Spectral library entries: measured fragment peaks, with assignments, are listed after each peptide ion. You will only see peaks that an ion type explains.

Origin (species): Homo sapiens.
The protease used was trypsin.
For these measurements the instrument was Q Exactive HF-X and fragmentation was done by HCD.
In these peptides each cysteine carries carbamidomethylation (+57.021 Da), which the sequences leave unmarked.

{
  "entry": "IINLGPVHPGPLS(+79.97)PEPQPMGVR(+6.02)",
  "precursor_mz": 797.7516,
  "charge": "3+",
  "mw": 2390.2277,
  "peaks": [[200.140, 30.2, "internal IN-CO"], [226.119, 15.3, "internal PQ"], [227.103, 4.4, "internal PE"], [227.176, 67.3, "b2"], [228.135, 38.4, "internal IN"], [228.177, 7.7, "b2 iso1"], [235.120, 12.9, "internal HP"], [285.158, 11.0, "internal NLG"], [334.189, 12.9, "internal PVH"], [337.228, 7.1, "y3"], [341.220, 100.0, "b3"], [391.210, 32.9, "internal GPVH"], [395.722, 23.0, "y7++"], [398.240, 11.4, "internal INLG"], [426.309, 8.2, "a4"], [454.306, 6.6, "b4"], [543.281, 5.2, "y10-H3PO4++"], [548.301, 4.5, "y5-NH3"], [565.324, 58.7, "y5"], [648.349, 4.3, "y12-H3PO4++"], [676.862, 3.8, "y13-H3PO4++"], [693.382, 3.6, "y6"], [725.386, 37.3, "y14-H3PO4++"], [774.377, 16.7, "y14++"], [790.437, 96.3, "y7"], [793.915, 15.0, "y15-H3PO4++"], [833.895, 6.9, "y15-H2O++"], [842.901, 8.2, "y15++"], [844.504, 5.4, "b8"], [891.978, 26.0, "y17-H3PO4++"], [919.476, 4.4, "y8"], [920.489, 80.3, "y18-H3PO4++"], [940.964, 17.8, "y17++"], [960.971, 3.7, "y18-NH3++"], [969.477, 44.9, "y18++"], [977.032, 29.0, "y19-H3PO4++"], [1016.532, 79.2, "y9"], [1034.051, 92.6, "y20-H3PO4++"], [1074.531, 11.6, "y20-NH3++"], [1083.040, 36.3, "y20++"], [1085.552, 8.7, "y10-H3PO4"], [1090.601, 8.1, "y21-H3PO4++"], [1295.692, 8.7, "y12-H3PO4"], [1352.711, 9.3, "y13-H3PO4"], [1375.649, 7.2, "y12-H2O"], [1393.678, 5.5, "y12"], [1449.768, 87.7, "y14-H3PO4"], [1547.745, 38.9, "y14"]]
}
Assignment confidence: 0.99

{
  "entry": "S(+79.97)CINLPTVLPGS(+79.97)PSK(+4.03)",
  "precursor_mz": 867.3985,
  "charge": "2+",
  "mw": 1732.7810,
  "peaks": [[335.223, 15.1, "y3"], [388.168, 8.5, "internal CIN"], [404.241, 4.7, "y4-H3PO4"], [555.169, 3.1, "b4"], [558.321, 17.4, "y6-H3PO4"], [640.254, 4.8, "a5"], [656.298, 15.4, "y6"], [668.243, 4.5, "b5"], [671.400, 3.0, "y7-H3PO4"], [751.375, 17.2, "y7-H2O"], [752.359, 20.1, "y7-NH3"], [818.409, 100.0, "p-H3PO4++"], [858.396, 3.6, "p-H2O++"], [937.430, 2.9, "a8"], [965.417, 4.7, "b8"], [968.573, 5.3, "y10-H3PO4"], [1050.508, 9.0, "a9"], [1066.552, 3.8, "y10"], [1078.503, 16.0, "b9"], [1301.598, 14.3, "b12-H3PO4"]]
}
Assignment confidence: 0.99

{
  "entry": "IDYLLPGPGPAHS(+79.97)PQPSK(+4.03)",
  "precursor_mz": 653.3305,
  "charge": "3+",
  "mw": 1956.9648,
  "peaks": [[201.124, 20.5, "a2"], [212.102, 3.4, "internal GPG"], [226.120, 4.0, "internal PQ"], [227.176, 7.2, "internal LL"], [229.119, 40.6, "b2"], [238.171, 6.3, "y2"], [249.160, 26.2, "internal YL-CO"], [251.102, 9.2, "internal DY-CO"], [277.155, 29.8, "internal YL"], [279.098, 24.9, "internal DY"], [309.156, 9.5, "internal PGPG"], [317.213, 13.2, "y3-H2O"], [335.223, 54.2, "y3"], [364.187, 4.8, "a3"], [390.240, 4.6, "internal YLL"], [392.182, 100.0, "b3"], [477.270, 15.3, "a4"], [505.268, 26.2, "b4"], [516.742, 3.3, "y9++"], [544.793, 22.8, "y11-H3PO4++"], [560.338, 23.1, "y5"], [573.307, 13.4, "y12-H3PO4++"], [590.357, 3.4, "a5"], [593.783, 16.4, "y11++"], [618.349, 3.6, "b5"], [621.831, 70.2, "y13-H3PO4++"], [629.359, 5.8, "y6-H3PO4"], [661.812, 5.1, "y13-H2O++"], [670.819, 71.5, "y13++"], [678.373, 16.3, "y14-H3PO4++"], [727.352, 15.6, "y14++"], [766.411, 5.5, "y7-H3PO4"], [864.391, 4.0, "y7"], [934.501, 4.9, "y9-H3PO4"], [991.526, 3.9, "y10-H3PO4"], [1032.488, 6.2, "y9"], [1088.572, 6.2, "y11-H3PO4"], [1145.607, 4.4, "y12-H3PO4"], [1186.551, 5.2, "y11"], [1242.654, 15.0, "y13-H3PO4"], [1340.636, 12.6, "y13"]]
}
Assignment confidence: 0.99